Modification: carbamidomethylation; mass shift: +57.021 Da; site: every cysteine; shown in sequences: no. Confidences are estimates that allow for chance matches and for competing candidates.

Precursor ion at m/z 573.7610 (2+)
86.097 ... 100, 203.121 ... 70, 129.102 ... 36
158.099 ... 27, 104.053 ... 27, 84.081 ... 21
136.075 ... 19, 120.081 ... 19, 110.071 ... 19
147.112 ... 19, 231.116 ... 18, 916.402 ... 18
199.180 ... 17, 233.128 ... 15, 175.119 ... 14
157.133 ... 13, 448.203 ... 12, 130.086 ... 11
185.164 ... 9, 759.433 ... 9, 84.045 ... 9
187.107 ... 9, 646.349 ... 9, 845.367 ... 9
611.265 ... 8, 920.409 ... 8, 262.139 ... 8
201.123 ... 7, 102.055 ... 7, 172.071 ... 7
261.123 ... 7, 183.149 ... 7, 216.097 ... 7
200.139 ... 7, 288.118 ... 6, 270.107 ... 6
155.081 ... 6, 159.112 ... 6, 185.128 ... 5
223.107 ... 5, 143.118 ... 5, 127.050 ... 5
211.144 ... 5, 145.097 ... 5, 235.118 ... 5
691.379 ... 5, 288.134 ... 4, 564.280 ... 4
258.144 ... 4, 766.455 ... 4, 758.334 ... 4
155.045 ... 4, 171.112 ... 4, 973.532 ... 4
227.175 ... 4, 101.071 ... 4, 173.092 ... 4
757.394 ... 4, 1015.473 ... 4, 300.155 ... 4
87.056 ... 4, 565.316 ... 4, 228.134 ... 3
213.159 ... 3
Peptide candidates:
* MVASFYGEDK (99%)
Theoretical neutral mass: 1145.5063 Da; Precursor mass error: +1.0 ppm; Backbone bonds with an ion: 8 of 9; Protein match: Beta-lactamase domain protein (Cthe_1485, A3DFI5); Residues: 121-130
Matched peaks: a2+ at 203.121; y1-H2O+ at 129.102; M immonium at 104.053; K-NH3 immonium at 84.081; Y immonium at 136.075; F immonium at 120.081; y1+ at 147.112; b2+ at 231.116; y8+ at 916.402; y4+ at 448.203; y1-NH3+ at 130.086; E-H2O immonium at 84.045; y7+ at 845.367; y5+ at 611.265; y2+ at 262.139; E immonium at 102.055; internal VAS at 258.144; y6+ at 758.334; y9+ at 1015.473

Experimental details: Experimental condition: organism: SEM1b microbial consortium (Ruminiclostridium thermocellum, Coprothermobacter proteolyticus, Methanothermobacter thermautotrophicus and others); material: cells from culture; medium: spruce cellulose medium; time: 18 h. The digesting enzyme was trypsin. Instrument: Q Exactive (fragmentation by HCD).